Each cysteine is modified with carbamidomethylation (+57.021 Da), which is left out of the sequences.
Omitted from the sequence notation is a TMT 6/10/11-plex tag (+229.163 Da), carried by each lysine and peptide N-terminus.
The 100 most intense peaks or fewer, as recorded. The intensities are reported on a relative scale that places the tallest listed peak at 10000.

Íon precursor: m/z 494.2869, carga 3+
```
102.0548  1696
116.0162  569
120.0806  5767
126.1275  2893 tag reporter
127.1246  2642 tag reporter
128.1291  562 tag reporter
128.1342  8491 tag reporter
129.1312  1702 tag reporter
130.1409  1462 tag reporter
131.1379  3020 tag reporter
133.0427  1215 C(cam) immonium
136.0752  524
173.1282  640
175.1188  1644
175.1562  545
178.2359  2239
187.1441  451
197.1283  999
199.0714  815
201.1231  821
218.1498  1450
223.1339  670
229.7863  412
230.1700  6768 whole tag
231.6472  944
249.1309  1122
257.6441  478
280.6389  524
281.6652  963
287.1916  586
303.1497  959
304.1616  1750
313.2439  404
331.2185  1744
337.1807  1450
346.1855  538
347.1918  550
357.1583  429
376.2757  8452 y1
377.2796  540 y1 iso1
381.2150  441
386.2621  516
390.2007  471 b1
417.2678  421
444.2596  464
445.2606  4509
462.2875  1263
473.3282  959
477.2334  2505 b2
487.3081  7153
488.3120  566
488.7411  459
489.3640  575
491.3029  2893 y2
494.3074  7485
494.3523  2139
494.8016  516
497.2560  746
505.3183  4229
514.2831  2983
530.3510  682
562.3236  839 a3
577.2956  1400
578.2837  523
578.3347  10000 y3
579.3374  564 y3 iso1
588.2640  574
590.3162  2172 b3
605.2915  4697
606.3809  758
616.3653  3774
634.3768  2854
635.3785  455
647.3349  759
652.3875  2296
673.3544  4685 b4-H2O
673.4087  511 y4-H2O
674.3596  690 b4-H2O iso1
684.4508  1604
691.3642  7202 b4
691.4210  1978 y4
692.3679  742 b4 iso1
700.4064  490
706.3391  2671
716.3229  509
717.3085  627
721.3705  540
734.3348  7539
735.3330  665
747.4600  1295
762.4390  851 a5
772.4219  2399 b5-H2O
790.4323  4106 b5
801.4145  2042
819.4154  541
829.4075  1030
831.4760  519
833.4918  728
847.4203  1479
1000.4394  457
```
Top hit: CSITVISDK (0.99)
Formula: C58[13C]8H115N13[15N]2O20S; Theoretical neutral mass: 1479.8373 Da; Matched intensity: 43%; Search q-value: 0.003; Protein match: D-aspartate oxidase (DDO, A0ABI7VYI5); Location: 62-70; Taxon: Felis catus

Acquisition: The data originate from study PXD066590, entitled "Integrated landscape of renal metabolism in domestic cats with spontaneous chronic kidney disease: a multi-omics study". The analysed material came from Felis catus. Digestion: trypsin. Mass spectrometer: Orbitrap Fusion Lumos.